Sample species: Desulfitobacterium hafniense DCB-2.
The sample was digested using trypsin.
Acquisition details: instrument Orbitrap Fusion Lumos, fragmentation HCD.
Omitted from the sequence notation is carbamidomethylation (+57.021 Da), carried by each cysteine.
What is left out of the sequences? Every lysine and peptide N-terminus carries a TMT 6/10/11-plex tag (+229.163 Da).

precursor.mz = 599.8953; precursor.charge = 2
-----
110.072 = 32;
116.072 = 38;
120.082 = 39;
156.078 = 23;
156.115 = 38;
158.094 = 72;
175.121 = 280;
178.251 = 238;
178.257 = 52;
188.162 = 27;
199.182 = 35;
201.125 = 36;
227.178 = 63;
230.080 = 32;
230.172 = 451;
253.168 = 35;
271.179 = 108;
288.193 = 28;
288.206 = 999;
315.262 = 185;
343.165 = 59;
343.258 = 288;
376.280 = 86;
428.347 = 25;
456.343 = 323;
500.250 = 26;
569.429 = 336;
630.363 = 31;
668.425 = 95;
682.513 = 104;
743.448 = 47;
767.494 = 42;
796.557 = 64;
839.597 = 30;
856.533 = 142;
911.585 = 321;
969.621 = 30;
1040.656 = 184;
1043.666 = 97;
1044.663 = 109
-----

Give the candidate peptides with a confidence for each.
- ILLINDLR [confident]

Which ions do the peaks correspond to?
158.09 y1-NH3, 175.12 y1, 199.18 LL-CO internal, 227.18 LL internal, 230.08 ND internal, 230.17 cleaved tag, 271.18 y2-NH3, 288.21 y2, 315.26 a1, 343.17 IND internal, 343.26 b1, 428.35 a2, 456.34 b2, 500.25 y4-NH3, 569.43 b3, 630.36 y5, 682.51 b4, 743.45 y6, 796.56 b5, 856.53 y7, 911.59 b6

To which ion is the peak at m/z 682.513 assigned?
The signal at m/z 682.513 is annotated b4: the first 4 residues (ILLI), charge 1+.

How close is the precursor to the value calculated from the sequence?
The calculated m/z comes out at 599.8897, for an error of +9.4 ppm.

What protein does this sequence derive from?
DUF1836 domain-containing protein (Dhaf_2901, B8FYK1), residues 76 to 83.

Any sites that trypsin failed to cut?
The peptide contains none.